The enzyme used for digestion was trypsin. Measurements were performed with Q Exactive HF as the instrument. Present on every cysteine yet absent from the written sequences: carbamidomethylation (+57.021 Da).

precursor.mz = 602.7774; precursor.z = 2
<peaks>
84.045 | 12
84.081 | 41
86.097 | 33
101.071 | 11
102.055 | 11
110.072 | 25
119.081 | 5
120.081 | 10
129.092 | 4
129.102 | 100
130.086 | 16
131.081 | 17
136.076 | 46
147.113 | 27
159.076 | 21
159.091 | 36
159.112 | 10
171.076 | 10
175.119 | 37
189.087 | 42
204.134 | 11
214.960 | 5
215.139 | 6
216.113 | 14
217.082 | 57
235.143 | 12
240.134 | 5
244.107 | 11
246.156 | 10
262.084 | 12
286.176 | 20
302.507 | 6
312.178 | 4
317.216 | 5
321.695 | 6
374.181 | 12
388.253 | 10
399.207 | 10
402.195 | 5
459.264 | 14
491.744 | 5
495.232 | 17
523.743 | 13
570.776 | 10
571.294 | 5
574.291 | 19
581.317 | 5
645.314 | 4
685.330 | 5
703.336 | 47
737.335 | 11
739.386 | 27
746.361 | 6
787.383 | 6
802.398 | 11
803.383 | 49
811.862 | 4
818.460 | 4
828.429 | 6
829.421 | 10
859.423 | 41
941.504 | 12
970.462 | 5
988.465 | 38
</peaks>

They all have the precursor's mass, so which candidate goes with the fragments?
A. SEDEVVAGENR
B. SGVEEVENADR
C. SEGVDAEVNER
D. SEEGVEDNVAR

The answer is SEEGVEDNVAR, option D.

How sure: 0.99
Annotation: y1+ +R = 175.119 | y2+ +A = 246.156 | y4+ +NV = 459.264 | y5+ +D = 574.291 | y6+ +E = 703.336 | y7+ +V = 802.398 | y8+ +G = 859.423 | y9+ +E = 988.465 | b2+ +SE = 217.082 | y6-H2O+ = 685.330 | y9-H2O+ = 970.462 | a2+ = 189.087 | immonium E-H2O = 84.045 | immonium E = 102.055
Probably co-isolated: SAGWGTM[Oxidation]VSHR (2+), giving b2+ = 159.076 | y2+ = 312.178 | y3+ = 399.207 | y5+ = 645.314 | y6+ = 746.361 | y7+ = 803.383